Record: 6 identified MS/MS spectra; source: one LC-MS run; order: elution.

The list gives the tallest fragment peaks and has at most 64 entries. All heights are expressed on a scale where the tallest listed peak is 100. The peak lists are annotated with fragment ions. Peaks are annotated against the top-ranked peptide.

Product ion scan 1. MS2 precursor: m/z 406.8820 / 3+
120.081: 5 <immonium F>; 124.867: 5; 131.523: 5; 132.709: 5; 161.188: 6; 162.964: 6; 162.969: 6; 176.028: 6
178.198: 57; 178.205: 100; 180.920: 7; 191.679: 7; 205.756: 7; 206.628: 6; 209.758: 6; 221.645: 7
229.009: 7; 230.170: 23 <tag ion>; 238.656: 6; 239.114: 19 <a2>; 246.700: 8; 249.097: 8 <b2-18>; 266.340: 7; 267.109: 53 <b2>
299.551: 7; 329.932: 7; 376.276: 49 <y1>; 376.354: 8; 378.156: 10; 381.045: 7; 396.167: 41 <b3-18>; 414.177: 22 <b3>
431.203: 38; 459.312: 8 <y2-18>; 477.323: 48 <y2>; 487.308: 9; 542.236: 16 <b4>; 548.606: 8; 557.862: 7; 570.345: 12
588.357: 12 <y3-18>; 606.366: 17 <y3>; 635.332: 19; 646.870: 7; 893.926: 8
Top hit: HEFQAETK(tmt)
Conf.: almost certain, 99%
Also possible: none found
Mods: a TMT 6/10/11-plex tag on K8 | Error: -0.1 ppm

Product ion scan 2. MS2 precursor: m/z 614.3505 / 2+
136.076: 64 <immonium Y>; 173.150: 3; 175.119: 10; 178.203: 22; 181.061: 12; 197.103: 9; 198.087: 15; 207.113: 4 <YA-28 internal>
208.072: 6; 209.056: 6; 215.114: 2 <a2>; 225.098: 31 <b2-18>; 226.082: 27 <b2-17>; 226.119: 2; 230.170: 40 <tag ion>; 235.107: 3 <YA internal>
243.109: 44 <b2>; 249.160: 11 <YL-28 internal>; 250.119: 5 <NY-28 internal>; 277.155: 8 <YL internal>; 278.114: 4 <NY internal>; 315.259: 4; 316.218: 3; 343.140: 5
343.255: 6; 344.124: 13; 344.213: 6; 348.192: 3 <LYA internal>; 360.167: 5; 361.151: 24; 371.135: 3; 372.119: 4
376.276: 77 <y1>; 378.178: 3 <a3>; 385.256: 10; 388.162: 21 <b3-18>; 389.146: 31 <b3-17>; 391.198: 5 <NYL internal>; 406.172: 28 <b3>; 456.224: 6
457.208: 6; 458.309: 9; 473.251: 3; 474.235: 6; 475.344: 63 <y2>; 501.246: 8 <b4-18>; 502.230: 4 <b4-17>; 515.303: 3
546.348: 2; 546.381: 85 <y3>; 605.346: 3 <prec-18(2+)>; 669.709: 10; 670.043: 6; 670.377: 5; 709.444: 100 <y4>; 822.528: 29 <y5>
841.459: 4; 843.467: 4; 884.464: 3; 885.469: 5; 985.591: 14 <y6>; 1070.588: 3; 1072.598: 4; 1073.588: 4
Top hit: QNYLYAVK(tmt)
Conf.: almost certain, 99%
Also possible: none found
Mods: a TMT 6/10/11-plex tag on K8 | Error: +0.2 ppm

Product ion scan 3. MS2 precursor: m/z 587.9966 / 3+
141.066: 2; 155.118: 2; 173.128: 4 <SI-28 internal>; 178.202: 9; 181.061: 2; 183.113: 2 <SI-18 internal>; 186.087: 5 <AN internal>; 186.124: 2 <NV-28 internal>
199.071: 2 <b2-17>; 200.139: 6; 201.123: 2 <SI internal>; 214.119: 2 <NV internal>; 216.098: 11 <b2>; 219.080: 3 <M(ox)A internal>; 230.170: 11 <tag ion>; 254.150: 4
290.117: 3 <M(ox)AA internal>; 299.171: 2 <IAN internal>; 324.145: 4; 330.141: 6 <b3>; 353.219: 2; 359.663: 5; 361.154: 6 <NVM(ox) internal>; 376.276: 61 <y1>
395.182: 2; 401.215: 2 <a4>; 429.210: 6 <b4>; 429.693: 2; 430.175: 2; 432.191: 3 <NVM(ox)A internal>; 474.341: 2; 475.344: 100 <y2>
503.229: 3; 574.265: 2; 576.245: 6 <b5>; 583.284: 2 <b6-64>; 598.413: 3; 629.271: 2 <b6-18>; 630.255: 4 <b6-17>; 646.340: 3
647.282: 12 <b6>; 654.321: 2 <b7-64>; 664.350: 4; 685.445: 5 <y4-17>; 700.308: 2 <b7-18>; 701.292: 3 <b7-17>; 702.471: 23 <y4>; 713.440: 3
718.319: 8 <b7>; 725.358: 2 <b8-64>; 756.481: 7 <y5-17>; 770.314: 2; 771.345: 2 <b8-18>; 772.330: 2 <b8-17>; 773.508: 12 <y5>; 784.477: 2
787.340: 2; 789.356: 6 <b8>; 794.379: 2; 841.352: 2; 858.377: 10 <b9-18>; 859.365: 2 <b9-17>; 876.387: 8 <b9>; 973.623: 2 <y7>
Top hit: SQNVM(ox)AAASIANIVK(tmt)
Conf.: almost certain, 99%
Also possible: none found
Mods: oxidation on M5 and a TMT 6/10/11-plex tag on K15 | Error: +1.3 ppm

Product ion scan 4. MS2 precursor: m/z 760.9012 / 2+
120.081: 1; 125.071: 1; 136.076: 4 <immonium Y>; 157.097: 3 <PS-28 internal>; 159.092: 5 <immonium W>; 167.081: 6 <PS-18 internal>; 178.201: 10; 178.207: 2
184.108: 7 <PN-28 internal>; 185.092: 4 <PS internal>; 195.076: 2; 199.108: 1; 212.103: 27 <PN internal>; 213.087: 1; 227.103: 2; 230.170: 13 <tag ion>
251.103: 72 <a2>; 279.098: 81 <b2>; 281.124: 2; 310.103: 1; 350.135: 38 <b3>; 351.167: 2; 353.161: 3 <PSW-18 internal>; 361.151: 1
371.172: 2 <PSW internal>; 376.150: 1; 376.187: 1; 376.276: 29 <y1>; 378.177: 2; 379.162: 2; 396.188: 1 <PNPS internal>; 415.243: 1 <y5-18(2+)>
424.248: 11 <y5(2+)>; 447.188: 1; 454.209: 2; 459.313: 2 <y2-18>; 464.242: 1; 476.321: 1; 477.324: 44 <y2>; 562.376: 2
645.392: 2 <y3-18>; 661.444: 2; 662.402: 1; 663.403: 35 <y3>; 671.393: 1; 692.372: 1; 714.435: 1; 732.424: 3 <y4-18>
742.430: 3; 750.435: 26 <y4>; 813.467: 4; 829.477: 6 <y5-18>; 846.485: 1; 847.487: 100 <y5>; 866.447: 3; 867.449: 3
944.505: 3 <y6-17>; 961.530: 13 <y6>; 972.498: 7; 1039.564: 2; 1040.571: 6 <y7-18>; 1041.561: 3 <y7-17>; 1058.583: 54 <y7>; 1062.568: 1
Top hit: DYALPNPSWTK(tmt)
Conf.: almost certain, 99%
Also possible: none found
Mods: a TMT 6/10/11-plex tag on K11 | Error: +0.3 ppm

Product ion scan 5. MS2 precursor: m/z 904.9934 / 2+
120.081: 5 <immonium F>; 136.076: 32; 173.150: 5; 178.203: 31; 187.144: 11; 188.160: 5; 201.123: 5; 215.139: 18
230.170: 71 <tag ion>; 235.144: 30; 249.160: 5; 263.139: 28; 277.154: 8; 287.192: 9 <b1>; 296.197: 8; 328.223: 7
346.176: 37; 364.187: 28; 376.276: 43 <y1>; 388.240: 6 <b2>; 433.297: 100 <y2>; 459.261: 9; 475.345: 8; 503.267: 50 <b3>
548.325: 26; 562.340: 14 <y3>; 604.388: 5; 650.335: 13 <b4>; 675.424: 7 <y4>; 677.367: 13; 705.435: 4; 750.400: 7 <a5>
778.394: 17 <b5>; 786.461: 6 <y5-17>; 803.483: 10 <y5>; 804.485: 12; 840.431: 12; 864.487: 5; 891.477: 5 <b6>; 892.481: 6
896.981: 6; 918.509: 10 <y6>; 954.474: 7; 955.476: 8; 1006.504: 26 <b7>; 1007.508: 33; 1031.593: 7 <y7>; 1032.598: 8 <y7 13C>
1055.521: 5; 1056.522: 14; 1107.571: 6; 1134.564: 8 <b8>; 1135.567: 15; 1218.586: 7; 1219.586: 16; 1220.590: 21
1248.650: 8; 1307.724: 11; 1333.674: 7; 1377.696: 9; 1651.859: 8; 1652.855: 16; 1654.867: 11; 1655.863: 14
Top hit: (tmt)-GTDFQLN(deam)QLEGK(tmt)
Conf.: almost certain, 99%
Also possible: none found
Mods: a TMT 6/10/11-plex tag on the N-terminus, deamidation on N7 and a TMT 6/10/11-plex tag on K12 | Error: +0.0 ppm

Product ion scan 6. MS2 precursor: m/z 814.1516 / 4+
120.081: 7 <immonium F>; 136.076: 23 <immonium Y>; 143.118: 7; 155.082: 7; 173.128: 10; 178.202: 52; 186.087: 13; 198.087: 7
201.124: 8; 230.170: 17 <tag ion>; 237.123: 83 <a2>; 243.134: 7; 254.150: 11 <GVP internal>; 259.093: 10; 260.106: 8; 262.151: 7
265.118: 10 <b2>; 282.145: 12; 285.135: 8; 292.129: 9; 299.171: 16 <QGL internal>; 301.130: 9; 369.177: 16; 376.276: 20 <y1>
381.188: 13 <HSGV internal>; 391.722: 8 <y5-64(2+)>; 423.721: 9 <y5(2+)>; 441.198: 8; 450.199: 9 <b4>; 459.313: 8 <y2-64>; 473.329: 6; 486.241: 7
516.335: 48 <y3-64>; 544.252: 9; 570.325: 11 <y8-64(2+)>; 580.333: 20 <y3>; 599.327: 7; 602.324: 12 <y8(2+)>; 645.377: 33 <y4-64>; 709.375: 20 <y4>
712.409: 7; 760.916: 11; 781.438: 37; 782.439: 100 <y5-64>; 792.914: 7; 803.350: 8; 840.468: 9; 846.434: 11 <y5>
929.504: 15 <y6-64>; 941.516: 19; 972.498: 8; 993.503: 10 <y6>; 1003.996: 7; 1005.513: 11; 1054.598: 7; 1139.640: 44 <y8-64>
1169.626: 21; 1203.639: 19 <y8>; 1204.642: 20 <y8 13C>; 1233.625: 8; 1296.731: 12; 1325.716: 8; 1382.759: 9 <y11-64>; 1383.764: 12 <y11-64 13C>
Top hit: TYQGLQSLEEVC(cam)VYHSGVPIFHEGM(ox)K(tmt)
Conf.: highly likely, 90%
Also possible: none found
Mods: carbamidomethylation on C12, oxidation on M25 and a TMT 6/10/11-plex tag on K26 | Error: -0.4 ppm

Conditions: Taxonomy: Mus musculus. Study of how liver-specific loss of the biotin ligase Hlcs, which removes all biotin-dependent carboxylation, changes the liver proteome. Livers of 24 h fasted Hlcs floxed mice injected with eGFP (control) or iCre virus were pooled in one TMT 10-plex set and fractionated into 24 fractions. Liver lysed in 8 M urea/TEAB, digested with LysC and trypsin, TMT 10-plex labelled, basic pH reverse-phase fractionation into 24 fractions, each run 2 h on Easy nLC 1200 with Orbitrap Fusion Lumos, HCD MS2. Experimental condition: run type: fraction series; material: liver; genotype: Hlcs floxed; time: 24 h fasted; tmt mix: eGFP-injected control and iCre-injected Hlcs liver knockout; fraction: 13. Digestion protease: trypsin. MS/MS on Orbitrap Fusion Lumos, fragmentation by HCD.